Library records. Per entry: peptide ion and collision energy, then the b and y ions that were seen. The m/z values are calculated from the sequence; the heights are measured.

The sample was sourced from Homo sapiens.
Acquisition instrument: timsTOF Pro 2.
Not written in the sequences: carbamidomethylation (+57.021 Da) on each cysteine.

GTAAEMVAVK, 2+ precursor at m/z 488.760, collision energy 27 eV
* 830.41	1485 b9
* 818.44	6352 y8
* 747.41	9999 y7
* 731.34	1155 b8
* 676.37	4736 y6
* 660.30	990 b7
* 561.23	891 b6
* 547.33	2773 y5
* 430.19	940 b5
* 416.29	511 y4
* 317.22	1964 y3
* 301.15	759 b4

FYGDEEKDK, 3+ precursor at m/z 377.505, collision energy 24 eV
* 820.37	9516 y7
* 763.35	8315 y6
* 648.32	7709 y5
* 519.28	5541 y4
* 492.22	5781 y8²⁺
* 483.19	5541 b4
* 390.23	9999 y3
* 382.18	9999 y6²⁺
* 311.14	3735 b2
* 262.14	6865 y2

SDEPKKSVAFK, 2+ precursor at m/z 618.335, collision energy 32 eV
* 904.56	8568 y8
* 807.51	8393 y7
* 685.35	2322 b6
* 679.41	9999 y6
* 365.22	8749 y3
* 294.18	4643 y2

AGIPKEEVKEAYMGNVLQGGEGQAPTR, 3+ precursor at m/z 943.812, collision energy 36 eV
* 1229.11	9999 b24²⁺
* 1193.59	4951 b23²⁺
* 1152.63	4355 b11
* 1113.56	3266 y11
* 1101.05	3762 b21²⁺
* 1081.59	2376 b10
* 1036.53	4753 b20²⁺
* 1008.02	6635 b19²⁺
* 1000.48	4555 y10
* 979.51	7226 b18²⁺
* 915.48	2871 b17²⁺
* 872.42	4753 y9
* 858.93	6039 b16²⁺
* 824.45	6039 b8
* 809.40	8017 b15²⁺
* 758.38	1089 y7
* 606.82	7621 y12²⁺
* 596.34	8217 b6
* 576.82	4851 b11²⁺
* 557.29	8217 y11²⁺
* 373.22	6435 y3

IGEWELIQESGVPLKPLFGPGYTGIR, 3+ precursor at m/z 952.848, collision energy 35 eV
* 1438.72	2624 b13
* 1341.71	2688 b25²⁺
* 1341.67	2375 b12
* 1305.73	2563 y12
* 1186.15	2876 y22²⁺
* 1177.64	5248 y11
* 1098.55	2250 b9
* 1065.09	3249 y20²⁺
* 1047.57	3374 b19²⁺
* 1019.06	2500 b18²⁺
* 1008.55	4187 y19²⁺
* 969.50	3000 b8
* 967.50	3686 y9
* 945.52	625 b17²⁺
* 944.52	4812 y18²⁺
* 880.00	2375 y17²⁺
* 841.45	3437 b7
* 840.45	4875 b15²⁺
* 836.48	4062 y16²⁺
* 820.43	3313 y8
* 763.41	6811 y7
* 758.44	9999 y14²⁺
* 728.36	2624 b6
* 653.37	5248 y12²⁺
* 615.28	3750 b5
* 589.32	4187 y11²⁺
* 486.23	1374 b4
* 300.16	3249 b3

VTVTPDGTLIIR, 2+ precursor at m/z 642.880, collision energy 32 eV
* 1185.68	377 y11
* 1084.64	1315 y10
* 997.56	352 b10
* 985.57	2956 y9
* 884.52	9999 y8
* 884.47	495 b9
* 787.47	1094 y7
* 672.44	2123 y6
* 670.34	326 b7
* 615.42	664 y5
* 514.37	443 y4
* 498.29	352 b5
* 401.29	612 y3
* 401.24	976 b4
* 300.19	742 b3
* 288.20	950 y2
* 201.12	560 b2

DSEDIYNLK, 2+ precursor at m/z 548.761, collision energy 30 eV
* 981.49	1946 y8
* 950.41	1296 b8
* 894.46	7441 y7
* 837.33	751 b7
* 765.41	7270 y6
* 723.28	956 b6
* 650.39	3447 y5
* 560.22	2355 b5
* 537.30	9999 y4
* 447.14	3310 b4
* 374.24	3652 y3
* 332.11	1775 b3
* 260.20	2491 y2
* 203.07	3174 b2

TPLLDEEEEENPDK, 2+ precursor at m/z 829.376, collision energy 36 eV
* 1556.70	6884 y13
* 1346.56	6493 y11
* 1233.48	6493 y10
* 1185.52	5454 b10
* 1118.45	2986 y9
* 927.43	4934 b8
* 860.36	6620 y7
* 798.39	4025 b7
* 731.32	1299 y6
* 669.35	3117 b6
* 602.28	7919 y5
* 540.30	8310 b5
* 473.24	6493 y4
* 425.28	9999 b4
* 359.19	3247 y3
* 312.19	9608 b3

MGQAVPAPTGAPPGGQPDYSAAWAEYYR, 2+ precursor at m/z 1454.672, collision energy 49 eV
* 1491.65	5331 y12
* 1279.57	7997 y10
* 1116.51	9667 y9
* 1078.54	1666 b12
* 981.48	5497 b11
* 958.44	3999 y7
* 701.33	5331 y5
* 655.32	8666 b7
* 630.29	5000 y4
* 501.25	9999 y3
* 487.23	7333 b5